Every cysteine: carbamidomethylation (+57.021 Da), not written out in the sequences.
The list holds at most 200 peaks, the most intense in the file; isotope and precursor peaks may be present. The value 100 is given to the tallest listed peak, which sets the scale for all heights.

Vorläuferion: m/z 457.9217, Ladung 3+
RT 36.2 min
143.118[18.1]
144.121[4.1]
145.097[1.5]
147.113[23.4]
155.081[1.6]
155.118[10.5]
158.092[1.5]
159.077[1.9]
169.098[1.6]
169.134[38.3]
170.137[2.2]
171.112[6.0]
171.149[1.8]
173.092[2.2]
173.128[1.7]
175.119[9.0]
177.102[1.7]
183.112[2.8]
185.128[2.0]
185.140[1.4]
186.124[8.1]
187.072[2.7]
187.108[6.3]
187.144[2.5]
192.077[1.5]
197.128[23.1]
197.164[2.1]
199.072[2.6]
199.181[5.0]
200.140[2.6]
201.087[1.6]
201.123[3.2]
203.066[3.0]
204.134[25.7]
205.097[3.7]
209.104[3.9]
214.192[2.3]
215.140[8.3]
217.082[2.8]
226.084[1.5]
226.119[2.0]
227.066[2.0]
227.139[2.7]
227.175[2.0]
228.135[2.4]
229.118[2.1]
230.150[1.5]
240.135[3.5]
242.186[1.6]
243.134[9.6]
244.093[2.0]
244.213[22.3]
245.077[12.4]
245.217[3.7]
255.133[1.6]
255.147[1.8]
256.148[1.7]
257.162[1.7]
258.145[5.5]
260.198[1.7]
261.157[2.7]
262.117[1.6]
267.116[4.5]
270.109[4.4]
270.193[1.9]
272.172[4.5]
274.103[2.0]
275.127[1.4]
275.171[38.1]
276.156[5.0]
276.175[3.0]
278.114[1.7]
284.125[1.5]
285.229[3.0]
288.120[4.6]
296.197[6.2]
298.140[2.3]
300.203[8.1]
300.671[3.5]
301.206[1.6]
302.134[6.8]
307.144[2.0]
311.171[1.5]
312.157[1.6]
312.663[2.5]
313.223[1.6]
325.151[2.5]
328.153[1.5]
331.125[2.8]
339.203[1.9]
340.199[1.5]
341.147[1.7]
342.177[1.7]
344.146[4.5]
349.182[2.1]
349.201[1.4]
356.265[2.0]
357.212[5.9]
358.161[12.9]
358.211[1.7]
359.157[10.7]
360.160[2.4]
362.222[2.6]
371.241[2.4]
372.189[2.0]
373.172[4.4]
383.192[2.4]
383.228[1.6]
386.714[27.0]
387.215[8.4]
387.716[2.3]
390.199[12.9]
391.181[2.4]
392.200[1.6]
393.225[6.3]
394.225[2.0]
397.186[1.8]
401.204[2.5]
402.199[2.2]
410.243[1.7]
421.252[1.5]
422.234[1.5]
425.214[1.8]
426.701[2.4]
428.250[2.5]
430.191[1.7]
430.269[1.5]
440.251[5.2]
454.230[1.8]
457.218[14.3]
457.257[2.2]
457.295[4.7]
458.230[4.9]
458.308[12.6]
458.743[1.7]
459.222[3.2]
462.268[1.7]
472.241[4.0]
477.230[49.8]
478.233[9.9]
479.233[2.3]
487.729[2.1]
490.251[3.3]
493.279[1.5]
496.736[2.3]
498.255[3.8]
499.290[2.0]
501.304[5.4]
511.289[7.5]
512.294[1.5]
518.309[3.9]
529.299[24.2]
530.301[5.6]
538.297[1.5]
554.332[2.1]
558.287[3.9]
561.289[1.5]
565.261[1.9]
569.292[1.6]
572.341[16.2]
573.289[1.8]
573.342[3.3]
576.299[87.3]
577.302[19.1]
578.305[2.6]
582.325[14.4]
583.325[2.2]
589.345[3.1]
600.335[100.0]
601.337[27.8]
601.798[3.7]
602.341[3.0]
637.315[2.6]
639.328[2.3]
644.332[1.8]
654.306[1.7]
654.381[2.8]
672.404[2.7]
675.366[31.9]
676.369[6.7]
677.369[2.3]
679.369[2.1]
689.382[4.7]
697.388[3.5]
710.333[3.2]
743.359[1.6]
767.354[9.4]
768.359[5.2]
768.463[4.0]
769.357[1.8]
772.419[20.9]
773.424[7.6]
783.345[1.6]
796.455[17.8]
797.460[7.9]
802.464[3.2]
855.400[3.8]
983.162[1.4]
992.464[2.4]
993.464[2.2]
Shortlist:
1) KLDTAAPVVSDAGK: very high, 99%
Modifications: none | Molecular formula: C59H102N16O21 | Calculated monoisotopic mass: 1370.7405 Da | Precursor error: +2.0 ppm | Intensity explained: 67% | Cleavages seen: 11 of 13 | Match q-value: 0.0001 | Order not fixed by the main ion series: K1-L2, T4-A5
Peak annotations: 145.097 int. TA-CO; 147.113 y(1); 155.081 int. TA-H2O; 159.077 int. DA-CO; 169.098 int. AP; 169.134 int. PV-CO; 170.137 int. PV-CO 13C; 173.092 int. TA; 186.124 y(2)-H2O; 187.072 int. DA; 187.108 y(2)-NH3; 197.128 int. PV; 199.072 int. DT-H2O; 201.123 int. LD-CO; 203.066 int. SD; 204.134 y(2); 214.192 a(2); 217.082 int. DT; 229.118 int. LD; 240.135 int. AAP; 242.186 b(2); 244.093 int. DAG; 257.162 y(3)-H2O; 258.145 y(3)-NH3; 270.109 int. DTA-H2O; 274.103 int. SDA; 275.171 y(3); 276.175 y(3) 13C; 284.125 int. VSD-H2O; 288.120 int. DTA; 296.197 int. PVV; 300.671 b(6)++; 302.134 int. VSD; 331.125 int. SDAG; 339.203 b(3)-H2O; 349.201 b(7)++; 357.212 b(3); 359.157 int. DTAA; 360.160 int. DTAA 13C; 372.189 y(4)-H2O; 373.172 y(4)-NH3; 383.228 int. PVVS; 386.714 y(8)++; 387.215 y(8)++ 13C; 387.716 y(8)++ 13C2; 390.199 y(4); 401.204 int. LDTA; 422.234 y(9)++; 440.251 b(4)-H2O; 477.230 y(5); 478.233 y(5) 13C; 479.233 y(5) 13C2; 498.255 int. PVVSD; 501.304 a(5); 511.289 b(5)-H2O; 512.294 b(5)-H2O 13C; 529.299 b(5); 530.301 b(5) 13C; 558.287 y(6)-H2O; 569.292 int. PVVSDA; 572.341 a(6); 573.342 a(6) 13C; 576.299 y(6); 577.302 y(6) 13C; 578.305 y(6) 13C2; 582.325 b(6)-H2O; 583.325 b(6)-H2O 13C; 600.335 b(6); 601.337 b(6) 13C; 602.341 b(6) 13C2; 675.366 y(7); 676.369 y(7) 13C; 677.369 y(7) 13C2; 697.388 b(7); 768.463 a(8); 772.419 y(8); 773.424 y(8) 13C; 796.455 b(8); 797.460 b(8) 13C

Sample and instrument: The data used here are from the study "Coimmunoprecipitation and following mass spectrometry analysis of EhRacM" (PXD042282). In terms of species, the sample is from Entamoeba histolytica HM-1:IMSS. Enzymatic digestion was performed using trypsin. Instrument = Orbitrap Fusion Lumos.